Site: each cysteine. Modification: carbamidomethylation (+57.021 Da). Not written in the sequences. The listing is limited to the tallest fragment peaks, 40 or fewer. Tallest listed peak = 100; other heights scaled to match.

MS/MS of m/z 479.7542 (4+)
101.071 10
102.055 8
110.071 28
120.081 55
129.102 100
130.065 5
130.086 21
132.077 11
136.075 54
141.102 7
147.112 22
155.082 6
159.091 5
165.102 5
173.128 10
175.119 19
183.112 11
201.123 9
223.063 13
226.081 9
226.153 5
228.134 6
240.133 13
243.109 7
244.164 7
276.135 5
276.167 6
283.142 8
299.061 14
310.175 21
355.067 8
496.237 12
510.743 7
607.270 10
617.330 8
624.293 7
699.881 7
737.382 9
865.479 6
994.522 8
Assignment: LNQYFQKEKIQGEYK
Certainty: confident
PTMs: none; Elemental formula: C88H134N22O26; Calculated mass: 1914.9840 Da; Precursor mass error: +1.9 ppm; Backbone bonds with an ion: 8 of 14; From protein: ATP-dependent RNA helicase A (DHX9, Q08211); Protein's organism: Homo sapiens; Measured neutral mass: 1914.988 Da; Residues the ladder does not order: L1-N2, Q3-K7, G12-E13
Explained peaks: 147.112 is y1; 310.175 is y2; 496.237 is y4; 624.293 is y5; 737.382 is y6; 865.479 is y7; 994.522 is y8; 228.134 is b2; 129.102 is y1-H2O; 130.086 is y1-NH3; 607.270 is y5-NH3; 617.330 is y10-NH3++; 243.109 is int. NQ; 276.135 is int. FQ; 101.071 is immonium Q; 102.055 is immonium E; 120.081 is immonium F; 136.075 is immonium Y

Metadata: Material from Homo sapiens was analysed. Sample details: material: primary fibroblasts; treatment: untreated control; extract: nuclear protein fraction; method: LC-MS/MS Q Exactive, data-dependent, label-free. The proteins underwent trypsin digestion. Fragmentation technique: HCD.